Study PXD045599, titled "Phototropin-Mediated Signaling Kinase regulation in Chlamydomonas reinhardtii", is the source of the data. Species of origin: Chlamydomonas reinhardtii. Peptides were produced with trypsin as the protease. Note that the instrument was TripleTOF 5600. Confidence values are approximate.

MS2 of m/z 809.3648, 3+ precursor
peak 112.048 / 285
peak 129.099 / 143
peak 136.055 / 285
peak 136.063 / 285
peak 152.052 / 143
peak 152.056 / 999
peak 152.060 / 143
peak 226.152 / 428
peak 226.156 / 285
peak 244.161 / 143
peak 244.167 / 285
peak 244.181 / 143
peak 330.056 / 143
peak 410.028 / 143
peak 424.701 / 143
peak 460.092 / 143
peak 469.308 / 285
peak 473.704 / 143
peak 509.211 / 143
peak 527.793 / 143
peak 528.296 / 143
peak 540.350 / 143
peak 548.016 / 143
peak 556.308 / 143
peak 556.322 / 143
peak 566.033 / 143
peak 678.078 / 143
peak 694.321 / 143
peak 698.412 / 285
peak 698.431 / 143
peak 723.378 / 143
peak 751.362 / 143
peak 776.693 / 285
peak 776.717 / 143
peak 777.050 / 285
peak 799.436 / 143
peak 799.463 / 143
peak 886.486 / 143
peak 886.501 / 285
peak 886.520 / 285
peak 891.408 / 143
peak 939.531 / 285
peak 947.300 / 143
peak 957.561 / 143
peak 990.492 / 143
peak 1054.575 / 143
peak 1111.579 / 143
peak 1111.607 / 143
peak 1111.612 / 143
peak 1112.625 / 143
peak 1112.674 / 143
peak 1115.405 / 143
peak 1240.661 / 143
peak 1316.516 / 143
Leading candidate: ARAS[+79.9663]AGS[+79.9663]EGPAAEGPASTSAAPKPK (highly likely, 90%)
PTMs: phosphorylation on S4 and phosphorylation on S7
Chemical formula: C94H158N30O41P2
Mass error: +2.0 ppm
Protein match: Uncharacterized protein (CHLRE_06g307850v5, A0A2K3DRH5)
Position in protein: 383-407
Taxon: Chlamydomonas reinhardtii
Residues whose order the peaks leave open: A1-G9, P10-A11, P15-A16, S19-A20, P22-K23, P24-K25
Identified fragments: {"y2-H2O": 226.16, "y2": 244.17, "y4": 469.31, "b11-H3PO4++": 509.21, "y11++": 527.79, "y11++ isotope": 528.30, "y5": 540.35, "y12++": 556.31, "y7": 698.41, "precursor-H3PO4+++": 776.69, "y8": 799.46, "y9": 886.50, "y10-H2O": 939.53, "b9": 947.30, "y11": 1054.58, "y12": 1111.61, "y12 isotope": 1112.63, "b11": 1115.41, "y13": 1240.66}